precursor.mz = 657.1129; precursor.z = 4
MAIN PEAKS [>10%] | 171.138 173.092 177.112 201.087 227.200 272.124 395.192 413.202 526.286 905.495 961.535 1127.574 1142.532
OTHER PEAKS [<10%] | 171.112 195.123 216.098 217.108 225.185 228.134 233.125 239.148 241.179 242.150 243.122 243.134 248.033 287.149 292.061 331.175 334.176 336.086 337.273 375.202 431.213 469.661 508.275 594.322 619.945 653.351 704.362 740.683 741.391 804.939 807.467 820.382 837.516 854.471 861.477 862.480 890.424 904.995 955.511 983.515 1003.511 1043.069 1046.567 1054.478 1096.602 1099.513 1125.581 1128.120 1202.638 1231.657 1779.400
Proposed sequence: AEAVGLYLSLQRDILEIFGFKDK, probability 99%
Elemental formula: C122H193N29O35; Theoretical neutral mass: 2624.4214 Da; Error: +0.4 ppm; Matched intensity: 27%; Cleavages seen: 13 of 22; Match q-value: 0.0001; Order not shown by the fragments: A1-E2, G5-L6, Q11-I14, G19-K23
Fragment assignments: 173.092 -> a2, 201.087 -> b2, 228.134 -> internal AVG, 272.124 -> b3, 334.176 -> internal GLY, 594.322 -> y5, 704.362 -> b7, 741.391 -> y6, 804.939 -> y13^2, 854.471 -> y7, 861.477 -> y14^2, 904.995 -> y15^2, 905.495 -> y15^2 iso1, 961.535 -> y16^2, 983.515 -> y8, 1043.069 -> y17^2, 1096.602 -> y9, 1128.120 -> y19^2, 1231.657 -> b22-NH3^2

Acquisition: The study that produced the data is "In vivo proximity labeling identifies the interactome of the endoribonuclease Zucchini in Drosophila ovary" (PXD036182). Organism: Drosophila melanogaster. TurboID proximity labeling in Drosophila ovaries was used to map the proximal proteome of the piRNA biogenesis endoribonuclease Zucchini (Zuc). Biotinylated peptides from ovaries expressing Zuc-TurboID were compared with a control TurboID construct, here a nuclear export signal (NES) TurboID. Recorded for this sample: material: ovary; genotype: transgenic Zucchini-TurboID; treatment: bait: Zucchini-TurboID; extract: streptavidin-enriched biotinylated peptides. Enzyme: trypsin. Acquisition: HCD on Orbitrap Eclipse.